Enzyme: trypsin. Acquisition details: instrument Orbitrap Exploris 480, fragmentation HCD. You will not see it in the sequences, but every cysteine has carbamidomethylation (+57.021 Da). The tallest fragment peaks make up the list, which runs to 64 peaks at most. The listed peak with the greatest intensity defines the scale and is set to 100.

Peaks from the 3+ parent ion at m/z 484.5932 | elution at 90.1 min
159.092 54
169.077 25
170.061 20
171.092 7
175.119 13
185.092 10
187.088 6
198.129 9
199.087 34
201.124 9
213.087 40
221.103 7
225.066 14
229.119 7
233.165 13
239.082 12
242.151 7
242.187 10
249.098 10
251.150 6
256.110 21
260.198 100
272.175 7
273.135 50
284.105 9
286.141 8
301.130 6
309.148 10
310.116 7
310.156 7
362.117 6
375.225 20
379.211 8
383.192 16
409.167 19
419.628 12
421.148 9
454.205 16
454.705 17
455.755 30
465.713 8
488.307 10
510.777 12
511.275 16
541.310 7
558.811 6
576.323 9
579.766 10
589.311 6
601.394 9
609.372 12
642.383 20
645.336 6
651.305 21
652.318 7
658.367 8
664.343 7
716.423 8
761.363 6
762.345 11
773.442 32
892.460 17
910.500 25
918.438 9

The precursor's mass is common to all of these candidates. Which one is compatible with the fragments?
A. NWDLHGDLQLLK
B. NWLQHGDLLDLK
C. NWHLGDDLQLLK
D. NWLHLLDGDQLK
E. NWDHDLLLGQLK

B, namely NWLQHGDLLDLK.

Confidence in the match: 0.99
Peak assignments: 159.092 is imm. W, 201.124 is DL-CO internal, 229.119 is DL internal, 242.151 is LQ internal, 242.187 is y2-H2O, 260.198 is y2, 273.135 is a2, 284.105 is b2-NH3, 286.141 is GDL internal, 301.130 is b2, 310.116 is HGD internal, 375.225 is y3, 379.211 is LQH internal, 455.755 is y8^2, 488.307 is y4, 510.777 is y9-H2O^2, 511.275 is y9-NH3^2, 576.323 is y10^2, 601.394 is y5, 716.423 is y6, 773.442 is y7, 910.500 is y8